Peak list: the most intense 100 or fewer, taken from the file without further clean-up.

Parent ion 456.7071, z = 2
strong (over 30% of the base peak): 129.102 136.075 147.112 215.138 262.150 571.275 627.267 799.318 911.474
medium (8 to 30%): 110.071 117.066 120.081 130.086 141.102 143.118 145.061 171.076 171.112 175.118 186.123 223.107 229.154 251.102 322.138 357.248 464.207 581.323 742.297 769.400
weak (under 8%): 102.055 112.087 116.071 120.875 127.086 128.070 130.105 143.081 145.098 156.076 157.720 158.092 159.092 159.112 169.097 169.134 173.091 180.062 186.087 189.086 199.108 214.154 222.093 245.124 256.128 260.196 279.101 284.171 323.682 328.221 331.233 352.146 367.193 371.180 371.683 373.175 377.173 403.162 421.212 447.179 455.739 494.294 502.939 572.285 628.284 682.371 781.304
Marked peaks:
y1 +R	175.118
y2 +S	262.150
y3 +D	377.173
y4 +S	464.207
y5 +Y	627.267
y6 +D	742.297
y7 +G	799.318
b2 +LG	171.112
y1-NH3	158.092
y2-NH3	245.124
y4-NH3	447.179
y7-H2O	781.304
a2	143.118
imm(R-NH3)	112.087
imm(Y)	136.075
Best candidate: LGDYSDSR
Assignment confidence: high
Modified residues: none | Formula: C37H57N11O16 | Calculated monoisotopic mass: 911.3985 Da | Precursor mass error: +1.3 ppm | Share of listed intensity explained: 40% | Neutral mass: 911.400 Da | Stretches of unproven order: none

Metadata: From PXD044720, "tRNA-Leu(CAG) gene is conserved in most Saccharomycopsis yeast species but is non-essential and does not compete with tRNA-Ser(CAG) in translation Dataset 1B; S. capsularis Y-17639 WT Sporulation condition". Sample source (organism): Saccharomycopsis capsularis. Conditions of this sample: strain: Y-17639; genotype: wild type; material: cells; medium: YM agar; time: 24 days; condition: sporulation. Proteolytic enzyme: trypsin. Acquired on Q Exactive. Fragment peaks have been charge-reduced to 1+ wherever their charge could be determined.